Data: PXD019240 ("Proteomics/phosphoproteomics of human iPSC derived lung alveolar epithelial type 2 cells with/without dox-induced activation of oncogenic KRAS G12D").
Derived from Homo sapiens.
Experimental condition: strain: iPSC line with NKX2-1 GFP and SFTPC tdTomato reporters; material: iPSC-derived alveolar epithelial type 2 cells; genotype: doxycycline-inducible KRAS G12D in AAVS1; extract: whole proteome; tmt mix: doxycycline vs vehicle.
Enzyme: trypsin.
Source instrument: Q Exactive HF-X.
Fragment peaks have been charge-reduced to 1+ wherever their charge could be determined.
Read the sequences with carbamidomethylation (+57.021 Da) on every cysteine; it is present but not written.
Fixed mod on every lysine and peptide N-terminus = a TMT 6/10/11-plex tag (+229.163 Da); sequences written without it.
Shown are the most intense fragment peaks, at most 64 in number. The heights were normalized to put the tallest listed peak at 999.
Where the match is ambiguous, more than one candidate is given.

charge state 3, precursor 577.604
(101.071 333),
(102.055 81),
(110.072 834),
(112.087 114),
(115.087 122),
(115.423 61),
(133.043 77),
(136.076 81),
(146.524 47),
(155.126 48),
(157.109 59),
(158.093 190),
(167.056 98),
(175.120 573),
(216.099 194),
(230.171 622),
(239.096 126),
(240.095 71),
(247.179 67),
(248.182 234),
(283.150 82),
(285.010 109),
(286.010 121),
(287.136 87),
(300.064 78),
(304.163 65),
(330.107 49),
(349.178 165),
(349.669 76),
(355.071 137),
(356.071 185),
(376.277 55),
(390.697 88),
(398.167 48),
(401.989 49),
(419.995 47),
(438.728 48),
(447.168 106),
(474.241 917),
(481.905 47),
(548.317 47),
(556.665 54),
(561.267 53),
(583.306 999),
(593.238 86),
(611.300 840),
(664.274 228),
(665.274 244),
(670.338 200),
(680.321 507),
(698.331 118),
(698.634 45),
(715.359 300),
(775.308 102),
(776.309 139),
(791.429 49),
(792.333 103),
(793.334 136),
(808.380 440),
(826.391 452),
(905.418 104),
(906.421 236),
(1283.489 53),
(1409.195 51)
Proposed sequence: EDHSQLQAECER
Probability correct: 99%
PTMs: only the fixed ones
Elemental formula: C66[13C]4H112N21[15N]O27S
Intensity explained: 70%
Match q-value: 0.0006
Organism: Homo sapiens
Measured neutral mass: 1729.790 Da
Fragment matches:
m/z 101.071: Imm-Q
m/z 102.055: Imm-E
m/z 110.072: Imm-H
m/z 112.087: Imm-R-NH3
m/z 133.043: Imm-C(cam)
m/z 157.109: y1-H2O
m/z 158.093: y1-NH3
m/z 175.120: y1
m/z 216.099: int SQ
m/z 230.171: cleaved tag
m/z 287.136: y2-NH3
m/z 304.163: y2
m/z 349.669: b4++
m/z 447.168: y3-NH3
m/z 474.241: b2
m/z 583.306: a3
m/z 593.238: y4
m/z 611.300: b3
m/z 664.274: y5
m/z 670.338: a4
m/z 680.321: b4-H2O
m/z 698.331: b4
m/z 775.308: y6-NH3
m/z 792.333: y6
m/z 808.380: b5-H2O
m/z 826.391: b5
m/z 905.418: y7